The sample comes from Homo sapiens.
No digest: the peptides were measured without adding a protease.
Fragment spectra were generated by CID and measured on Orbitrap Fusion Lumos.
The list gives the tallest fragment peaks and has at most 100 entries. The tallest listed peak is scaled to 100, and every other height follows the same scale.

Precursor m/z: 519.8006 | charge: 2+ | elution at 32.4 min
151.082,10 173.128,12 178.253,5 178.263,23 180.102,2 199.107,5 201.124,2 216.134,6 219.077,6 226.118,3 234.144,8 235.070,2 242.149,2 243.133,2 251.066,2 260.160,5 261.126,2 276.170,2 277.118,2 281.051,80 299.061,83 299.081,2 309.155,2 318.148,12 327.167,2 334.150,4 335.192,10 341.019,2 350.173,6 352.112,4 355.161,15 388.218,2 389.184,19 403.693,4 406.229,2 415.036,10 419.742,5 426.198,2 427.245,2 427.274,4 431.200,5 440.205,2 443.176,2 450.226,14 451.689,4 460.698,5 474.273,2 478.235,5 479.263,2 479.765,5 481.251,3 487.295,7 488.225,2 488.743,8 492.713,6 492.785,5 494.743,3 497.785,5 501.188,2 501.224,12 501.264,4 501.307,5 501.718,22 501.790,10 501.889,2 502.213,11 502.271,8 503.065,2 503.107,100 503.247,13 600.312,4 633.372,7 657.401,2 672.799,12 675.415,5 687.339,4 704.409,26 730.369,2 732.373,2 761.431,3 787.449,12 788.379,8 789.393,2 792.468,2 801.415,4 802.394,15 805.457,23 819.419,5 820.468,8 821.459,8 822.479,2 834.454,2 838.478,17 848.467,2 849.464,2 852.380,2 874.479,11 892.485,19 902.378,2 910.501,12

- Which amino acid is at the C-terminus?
  Lysine, i.e. K.

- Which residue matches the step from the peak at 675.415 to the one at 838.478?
  Subtraction gives 163.063, which matches the residue mass of tyrosine (Y) (163.063).

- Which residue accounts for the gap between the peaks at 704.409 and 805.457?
  The gap is 101.048, which matches threonine (T), residue mass 101.048.

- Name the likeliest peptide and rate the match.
  - SLYRIATSK (very high, 99%)

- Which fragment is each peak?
  a2+ 173.128
b2+ 201.124
y2-H2O+ 216.134
y2+ 234.144
y5++ 260.160
y3+ 335.192
y4-H2O+ 388.218
y4+ 406.229
y7++ 419.742
y5-H2O+ 501.307
b5+ 633.372
y6-H2O+ 657.401
y6+ 675.415
b6+ 704.409
b7-H2O+ 787.449
b7+ 805.457
y7-H2O+ 820.468
y7-NH3+ 821.459
y7+ 838.478
b8-H2O+ 874.479
b8+ 892.485

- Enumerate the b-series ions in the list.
  b2, b5, b6, b7 and b8.

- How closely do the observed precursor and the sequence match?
  The computed m/z is 519.8007; the error is therefore -0.3 ppm.

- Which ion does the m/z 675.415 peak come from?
  What appears at m/z 675.415 is y6+, namely the last 6 residues (RIATSK), charge 1+.

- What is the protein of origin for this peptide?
  Molybdate-anion transporter (MFSD5, Q6N075), residues 297 to 305.